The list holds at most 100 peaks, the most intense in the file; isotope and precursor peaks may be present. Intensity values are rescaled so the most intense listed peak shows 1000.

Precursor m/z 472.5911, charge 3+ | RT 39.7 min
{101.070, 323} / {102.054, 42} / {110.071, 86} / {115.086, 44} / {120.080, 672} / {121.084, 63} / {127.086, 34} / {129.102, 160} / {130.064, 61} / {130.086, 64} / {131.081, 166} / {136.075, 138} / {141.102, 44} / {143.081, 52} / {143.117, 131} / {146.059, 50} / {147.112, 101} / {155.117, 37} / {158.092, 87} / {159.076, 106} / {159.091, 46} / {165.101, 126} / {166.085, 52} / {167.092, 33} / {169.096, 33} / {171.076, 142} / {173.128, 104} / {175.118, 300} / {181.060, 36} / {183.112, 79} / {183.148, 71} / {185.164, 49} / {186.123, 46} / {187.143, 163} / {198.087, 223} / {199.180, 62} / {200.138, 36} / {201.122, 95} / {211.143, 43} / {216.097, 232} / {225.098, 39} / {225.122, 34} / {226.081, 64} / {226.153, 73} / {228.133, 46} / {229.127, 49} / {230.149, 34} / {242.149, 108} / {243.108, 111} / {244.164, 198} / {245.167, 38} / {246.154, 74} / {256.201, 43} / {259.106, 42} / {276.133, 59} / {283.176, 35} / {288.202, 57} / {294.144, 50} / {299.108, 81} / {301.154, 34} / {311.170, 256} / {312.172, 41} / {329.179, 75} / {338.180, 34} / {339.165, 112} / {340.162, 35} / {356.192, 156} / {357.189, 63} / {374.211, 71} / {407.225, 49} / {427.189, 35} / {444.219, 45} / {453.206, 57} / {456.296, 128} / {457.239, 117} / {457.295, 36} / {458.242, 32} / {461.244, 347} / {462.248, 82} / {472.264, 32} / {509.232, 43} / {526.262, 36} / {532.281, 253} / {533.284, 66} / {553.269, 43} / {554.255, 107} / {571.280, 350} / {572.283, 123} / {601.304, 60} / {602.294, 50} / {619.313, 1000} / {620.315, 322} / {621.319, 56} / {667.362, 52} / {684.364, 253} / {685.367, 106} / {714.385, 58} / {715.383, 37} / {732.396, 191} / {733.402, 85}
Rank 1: [Carbamidomethyl]-ASLQNLLSASQAR
Reliability: likely, 75%
Competing matches: none of these [unlikely, 25%]
Neutral mass: 1414.751 Da
Assignments:
ion	m/z
a1	101.070
int SA-28	131.081
y1-17	158.092
int SA	159.076
int SL-28	173.128
y1	175.118
int SL-18	183.112
b2-18	198.087
int NL-28	200.138
int SL	201.122
b2	216.097
int NL	228.133
y2-17	229.127
int LQ	242.149
int QN	243.108
y2	246.154
y6-18(2+)	301.154
b3-18	311.170
b3-18 M+1	312.172
b3	329.179
int LQN	356.192
y3-17	357.189
y3	374.211
y4-17	444.219
b4	457.239
b4 M+1	458.242
y4	461.244
y4 M+1	462.248
y5	532.281
y5 M+1	533.284
b5-18	553.269
b5-17	554.255
b5	571.280
b5 M+1	572.283
y6-18	601.304
y6	619.313
y6 M+1	620.315
y6 M+2	621.319
b6	684.364
b6 M+1	685.367
y7-18	714.385
y7-18 M+1	715.383
y7	732.396
y7 M+1	733.402

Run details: The proteins had been digested by trypsin. The peptide ions were fragmented by HCD.